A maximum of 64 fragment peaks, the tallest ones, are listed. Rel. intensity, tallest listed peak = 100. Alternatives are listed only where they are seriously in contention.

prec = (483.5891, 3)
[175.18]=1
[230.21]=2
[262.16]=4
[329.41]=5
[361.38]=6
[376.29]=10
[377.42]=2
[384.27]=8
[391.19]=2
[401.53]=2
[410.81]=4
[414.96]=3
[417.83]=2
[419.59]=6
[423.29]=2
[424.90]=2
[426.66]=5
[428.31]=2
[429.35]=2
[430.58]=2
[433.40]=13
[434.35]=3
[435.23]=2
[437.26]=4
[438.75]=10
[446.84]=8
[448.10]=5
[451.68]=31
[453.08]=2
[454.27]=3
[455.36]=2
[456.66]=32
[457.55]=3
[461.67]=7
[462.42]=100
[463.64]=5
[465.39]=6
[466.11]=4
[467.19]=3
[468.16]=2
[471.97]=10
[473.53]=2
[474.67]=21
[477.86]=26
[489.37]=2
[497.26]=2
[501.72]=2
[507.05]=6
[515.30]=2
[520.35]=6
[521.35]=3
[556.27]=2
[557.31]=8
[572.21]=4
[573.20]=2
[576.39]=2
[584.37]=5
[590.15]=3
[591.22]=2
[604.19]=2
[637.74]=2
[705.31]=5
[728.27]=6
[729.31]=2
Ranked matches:
1) (+229.16)-VVEGNHM(+15.99)VYR | very high
Modified residues: a TMT 6/10/11-plex tag on the N-terminus and oxidation on M7
Molecular formula: C60[13C]4H102N17[15N]O18S
Matched intensity: 18%
Bonds covered: 6 of 9
Protein: Cytohesin-2 (CYTH2, Q99418)
Organism: Homo sapiens
Peaks accounted for:
[175.18]=1 "unknown"
[230.21]=2 "unknown"
[262.16]=4 "unknown"
[329.41]=5 "b1"
[361.38]=6 "y5²⁺"
[376.29]=10 "unknown"
[377.42]=2 "unknown"
[384.27]=8 "unknown"
[391.19]=2 "unknown"
[401.53]=2 "unknown"
[410.81]=4 "unknown"
[414.96]=3 "unknown"
[417.83]=2 "unknown"
[419.59]=6 "unknown"
[423.29]=2 "unknown"
[424.90]=2 "unknown"
[426.66]=5 "unknown"
[428.31]=2 "b2"
[429.35]=2 "unknown"
[430.58]=2 "unknown"
[433.40]=13 "b6²⁺"
[434.35]=3 "unknown"
[435.23]=2 "unknown"
[437.26]=4 "y3"
[438.75]=10 "unknown"
[446.84]=8 "y7²⁺"
[448.10]=5 "unknown"
[451.68]=31 "unknown"
[453.08]=2 "unknown"
[454.27]=3 "unknown"
[455.36]=2 "unknown"
[456.66]=32 "unknown"
[457.55]=3 "unknown"
[461.67]=7 "unknown"
[462.42]=100 "unknown"
[463.64]=5 "unknown"
[465.39]=6 "unknown"
[466.11]=4 "unknown"
[467.19]=3 "unknown"
[468.16]=2 "unknown"
[471.97]=10 "unknown"
[473.53]=2 "unknown"
[474.67]=21 "unknown"
[477.86]=26 "parent-H2O³⁺"
[489.37]=2 "unknown"
[497.26]=2 "unknown"
[501.72]=2 "unknown"
[507.05]=6 "unknown"
[515.30]=2 "unknown"
[520.35]=6 "unknown"
[521.35]=3 "unknown"
[556.27]=2 "unknown"
[557.31]=8 "b3"
[572.21]=4 "unknown"
[573.20]=2 "unknown"
[576.39]=2 "unknown"
[584.37]=5 "y4"
[590.15]=3 "unknown"
[591.22]=2 "unknown"
[604.19]=2 "unknown"
[637.74]=2 "unknown"
[705.31]=5 "unknown"
[728.27]=6 "unknown"
[729.31]=2 "unknown"

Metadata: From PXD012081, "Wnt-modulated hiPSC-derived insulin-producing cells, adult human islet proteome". Taxonomy: Homo sapiens. Sample details: run type: fraction series; material: hiPSC-derived pancreatic endocrine cells and adult pancreatic islets (mixed in TMT pool); extract: basic pH reversed-phase peptide fraction. The peptides result from digestion with trypsin. Data were collected with CID fragmentation on Orbitrap Fusion. Fragment masses are of low resolution, good to about 0.5 m/z.